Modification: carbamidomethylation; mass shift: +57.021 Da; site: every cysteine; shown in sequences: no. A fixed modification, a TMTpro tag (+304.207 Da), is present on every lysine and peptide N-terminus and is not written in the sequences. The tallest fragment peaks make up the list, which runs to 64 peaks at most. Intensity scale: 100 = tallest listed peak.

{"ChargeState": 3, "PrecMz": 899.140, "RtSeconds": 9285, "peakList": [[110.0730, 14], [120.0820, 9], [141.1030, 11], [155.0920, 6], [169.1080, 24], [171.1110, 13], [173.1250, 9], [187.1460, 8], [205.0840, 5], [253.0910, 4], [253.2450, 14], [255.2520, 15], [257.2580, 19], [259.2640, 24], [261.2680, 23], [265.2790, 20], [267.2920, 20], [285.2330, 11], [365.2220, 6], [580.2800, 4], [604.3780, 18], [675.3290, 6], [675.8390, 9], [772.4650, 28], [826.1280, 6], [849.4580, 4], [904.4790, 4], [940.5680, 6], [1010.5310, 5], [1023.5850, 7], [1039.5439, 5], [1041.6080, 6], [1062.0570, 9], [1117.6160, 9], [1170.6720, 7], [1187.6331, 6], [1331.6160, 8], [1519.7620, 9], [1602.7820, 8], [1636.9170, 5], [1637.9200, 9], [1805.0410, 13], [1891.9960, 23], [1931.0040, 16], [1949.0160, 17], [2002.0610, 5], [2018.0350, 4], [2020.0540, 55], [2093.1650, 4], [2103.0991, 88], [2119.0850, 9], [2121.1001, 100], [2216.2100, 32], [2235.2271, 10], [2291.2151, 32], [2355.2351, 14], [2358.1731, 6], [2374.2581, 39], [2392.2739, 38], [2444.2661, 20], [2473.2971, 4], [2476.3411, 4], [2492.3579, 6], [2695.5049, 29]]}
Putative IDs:
#1 WLPAPATFPVHDPASGATLGTVAD - 99%
Mods: only the fixed ones
Explained intensity: 58%
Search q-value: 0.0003
Protein match: Succinate-semialdehyde dehydrogenase (Aldh5a1, A0A8C2M040)
Observed mass: 2694.398 Da
Specificity: one end was not made by the enzyme
Stretches of unproven order: W1-L2, P3-A4, P5-A6, F8-S15, A23-D24
Fragment matches: 205.08 -> y2, 604.38 -> b2, 772.47 -> b4, 940.57 -> b6, 1041.61 -> b7, 1892.00 -> b15, 1949.02 -> b16, 2020.05 -> b17, 1010.53 -> b17²⁺, 2121.10 -> b18, 1117.62 -> b19²⁺, 2291.22 -> b20, 2392.27 -> b21, 1023.59 -> b7-H2O, 1170.67 -> b8-H2O, 1931.00 -> b16-H2O, 2002.06 -> b17-H2O, 2103.10 -> b18-H2O, 2216.21 -> b19-H2O, 2374.26 -> b21-H2O, 1187.63 -> b21-H2O²⁺, 2473.30 -> b22-H2O, 171.11 -> internal-LG, 253.09 -> internal-HD, 110.07 -> H immonium, 120.08 -> F immonium

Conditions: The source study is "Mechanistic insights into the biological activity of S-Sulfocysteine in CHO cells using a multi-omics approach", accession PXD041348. The biological source of the sample is Cricetulus griseus. Recorded for this sample: run type: fraction series; strain: CHO-K1 GS; material: cells; extract: tryptic peptides, high pH reversed-phase fraction; fraction: fraction 3. The protease used was trypsin. Spectra from timsTOF Pro.